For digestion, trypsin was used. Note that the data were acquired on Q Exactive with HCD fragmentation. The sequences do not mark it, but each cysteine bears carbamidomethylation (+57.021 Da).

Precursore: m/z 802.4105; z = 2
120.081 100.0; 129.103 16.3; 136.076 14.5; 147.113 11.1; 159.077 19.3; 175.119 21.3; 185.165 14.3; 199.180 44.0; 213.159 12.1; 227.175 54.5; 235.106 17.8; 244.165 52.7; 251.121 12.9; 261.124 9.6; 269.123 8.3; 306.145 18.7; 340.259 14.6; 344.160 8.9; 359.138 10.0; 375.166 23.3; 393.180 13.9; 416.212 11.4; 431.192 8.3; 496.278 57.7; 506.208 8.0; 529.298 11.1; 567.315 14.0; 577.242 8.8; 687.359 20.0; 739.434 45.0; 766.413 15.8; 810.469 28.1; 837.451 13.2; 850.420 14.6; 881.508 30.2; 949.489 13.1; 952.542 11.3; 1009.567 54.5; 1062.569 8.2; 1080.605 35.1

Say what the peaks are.
* 120.081 = F immonium
* 129.103 = y1-H2O
* 147.113 = y1
* 159.077 = b2
* 199.180 = internal LL-CO
* 227.175 = internal LL
* 235.106 = internal FS
* 244.165 = y2
* 306.145 = b3
* 375.166 = b4-H2O
* 393.180 = b4
* 416.212 = y4
* 496.278 = y11-H2O++
* 506.208 = b5-H2O
* 529.298 = y5
* 577.242 = b6-H2O
* 739.434 = y7
* 810.469 = y8
* 881.508 = y9
* 952.542 = y10
* 1009.567 = y11
* 1080.605 = y12

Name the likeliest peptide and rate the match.
SAFSMAGAAAPLLGDPK [very high]

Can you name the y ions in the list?
y1, y2, y4, y5, y7, y8, y9, y10, y11 and y12.

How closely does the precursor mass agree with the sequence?
Calculation gives m/z 802.4111, hence an error of -0.7 ppm.